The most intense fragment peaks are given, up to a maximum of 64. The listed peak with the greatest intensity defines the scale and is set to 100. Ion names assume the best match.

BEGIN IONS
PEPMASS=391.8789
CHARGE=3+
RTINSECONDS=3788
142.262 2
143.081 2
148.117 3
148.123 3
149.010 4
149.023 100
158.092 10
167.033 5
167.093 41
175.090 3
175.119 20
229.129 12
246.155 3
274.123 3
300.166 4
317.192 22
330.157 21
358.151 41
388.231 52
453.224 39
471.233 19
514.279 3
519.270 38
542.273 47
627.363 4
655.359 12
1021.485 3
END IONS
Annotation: 175.119: y1, 246.155: y2, 317.192: y3, 388.231: y4, 519.270: y5, 358.151: b2, 471.233: b3, 542.273: b4, 655.359: b5, 158.092: y1-NH3, 229.129: y2-NH3, 300.166: y3-NH3, 453.224: b3-H2O, 167.093: a1, 330.157: a2, 514.279: a4, 627.363: a5, 143.081: int AA, 274.123: int MAA
Best candidate: H[+57.0215]YIAIMAAAR
Conf.: uncertain, 55%
Not ruled out: [+57.0215]-HYIAIMAAAR - outside chance, 15%
Positional isomers that this scan does not fully resolve.

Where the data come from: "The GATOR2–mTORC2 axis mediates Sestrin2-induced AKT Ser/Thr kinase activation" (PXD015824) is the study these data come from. The analysed material came from Homo sapiens. Experimental condition: strain: HepG2; material: cell lysate; extract: anti-Flag pull-down; time: 24 h after adenovirus. Digest: trypsin. Spectra from Orbitrap Fusion, fragmentation method HCD.